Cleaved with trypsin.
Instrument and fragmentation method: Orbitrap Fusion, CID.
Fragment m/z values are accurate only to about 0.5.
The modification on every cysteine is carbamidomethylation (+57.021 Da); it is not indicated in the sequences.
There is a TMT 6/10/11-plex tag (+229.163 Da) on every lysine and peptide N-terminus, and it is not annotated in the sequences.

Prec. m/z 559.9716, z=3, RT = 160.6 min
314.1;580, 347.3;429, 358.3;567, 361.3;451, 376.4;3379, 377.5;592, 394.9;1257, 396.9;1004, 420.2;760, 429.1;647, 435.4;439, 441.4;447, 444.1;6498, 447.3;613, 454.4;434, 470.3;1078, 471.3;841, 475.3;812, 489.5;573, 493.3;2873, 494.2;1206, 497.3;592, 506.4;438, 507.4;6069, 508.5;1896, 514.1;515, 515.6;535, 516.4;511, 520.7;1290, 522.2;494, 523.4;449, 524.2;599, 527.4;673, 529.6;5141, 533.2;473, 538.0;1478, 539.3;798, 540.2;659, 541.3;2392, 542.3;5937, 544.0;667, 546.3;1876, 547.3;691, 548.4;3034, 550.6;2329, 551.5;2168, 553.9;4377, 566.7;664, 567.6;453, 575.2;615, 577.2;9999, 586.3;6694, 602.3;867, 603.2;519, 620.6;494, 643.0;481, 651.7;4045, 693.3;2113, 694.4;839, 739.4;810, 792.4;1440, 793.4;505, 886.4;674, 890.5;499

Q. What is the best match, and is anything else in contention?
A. EGLPLM[Oxidation]VFANWR
Match confidence: 0.99

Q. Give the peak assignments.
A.
y2: 361.3
y3: 475.3
y4: 546.3
y5: 693.3
y6: 792.4
y6²⁺: 396.9
y7²⁺: 470.3
b5: 739.4
b6: 886.4
b6²⁺: 444.1
b7²⁺: 493.3
b9²⁺: 602.3
p-H2O³⁺: 553.9
y4 iso1: 547.3
y5 iso1: 694.4
y6 iso1: 793.4

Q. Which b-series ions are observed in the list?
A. b5, b6, b7 and b9.

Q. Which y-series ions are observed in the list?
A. y2, y3, y4, y5, y6 and y7.